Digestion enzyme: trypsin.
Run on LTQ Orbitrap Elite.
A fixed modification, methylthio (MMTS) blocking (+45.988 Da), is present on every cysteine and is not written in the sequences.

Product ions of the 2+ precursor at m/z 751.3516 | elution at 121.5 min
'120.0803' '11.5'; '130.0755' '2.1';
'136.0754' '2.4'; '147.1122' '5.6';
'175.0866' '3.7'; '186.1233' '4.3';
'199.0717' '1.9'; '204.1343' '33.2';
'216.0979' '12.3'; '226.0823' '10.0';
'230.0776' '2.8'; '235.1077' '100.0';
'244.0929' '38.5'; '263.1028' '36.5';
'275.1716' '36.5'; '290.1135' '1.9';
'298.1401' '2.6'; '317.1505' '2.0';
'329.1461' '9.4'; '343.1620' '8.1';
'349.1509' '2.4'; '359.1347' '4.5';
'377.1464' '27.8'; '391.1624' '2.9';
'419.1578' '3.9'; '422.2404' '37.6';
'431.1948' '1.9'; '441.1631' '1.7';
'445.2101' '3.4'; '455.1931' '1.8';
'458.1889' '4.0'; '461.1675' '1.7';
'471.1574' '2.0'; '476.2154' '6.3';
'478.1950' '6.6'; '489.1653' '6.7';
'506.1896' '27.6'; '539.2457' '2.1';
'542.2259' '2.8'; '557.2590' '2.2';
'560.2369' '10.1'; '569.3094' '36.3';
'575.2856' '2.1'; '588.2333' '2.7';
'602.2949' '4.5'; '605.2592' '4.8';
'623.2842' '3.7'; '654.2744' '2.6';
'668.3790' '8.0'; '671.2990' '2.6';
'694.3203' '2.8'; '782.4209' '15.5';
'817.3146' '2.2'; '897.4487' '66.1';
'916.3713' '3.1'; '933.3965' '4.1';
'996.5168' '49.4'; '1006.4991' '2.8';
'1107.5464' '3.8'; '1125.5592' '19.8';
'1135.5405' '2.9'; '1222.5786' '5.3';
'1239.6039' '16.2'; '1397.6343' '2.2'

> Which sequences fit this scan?
DFNEVDNVFFAGK, 99%

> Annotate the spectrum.
120.08 -> immonium F, 147.11 -> y(1), 186.12 -> y(2)-H2O, 204.13 -> y(2), 216.10 -> int(NE-CO), 226.08 -> int(NE-H2O), 230.08 -> int(DN), 235.11 -> a(2), 244.09 -> int(NE), 263.10 -> b(2), 275.17 -> y(3), 329.15 -> int(VDN), 343.16 -> int(NEV), 349.15 -> a(3), 359.13 -> b(3)-H2O, 377.15 -> b(3), 391.16 -> int(FNE), 422.24 -> y(4), 458.19 -> int(NEVD), 476.22 -> int(DNVF), 478.20 -> a(4), 489.17 -> b(4)-NH3, 506.19 -> b(4), 569.31 -> y(5), 588.23 -> b(5)-NH3, 605.26 -> b(5), 668.38 -> y(6), 782.42 -> y(7), 897.45 -> y(8), 916.37 -> b(8)-NH3, 933.40 -> b(8), 996.52 -> y(9), 1107.55 -> y(10)-H2O, 1125.56 -> y(10), 1222.58 -> y(11)-NH3, 1239.60 -> y(11)

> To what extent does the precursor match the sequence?
Computed m/z 751.3515, giving +0.1 ppm error.

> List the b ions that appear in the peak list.
b2, b3, b4, b5 and b8.

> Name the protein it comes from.
GOLD domain-containing protein (HPBE_LOCUS4166, A0A183FD81), residues 38 to 50.

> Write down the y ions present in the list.
y1, y2, y3, y4, y5, y6, y7, y8, y9, y10 and y11.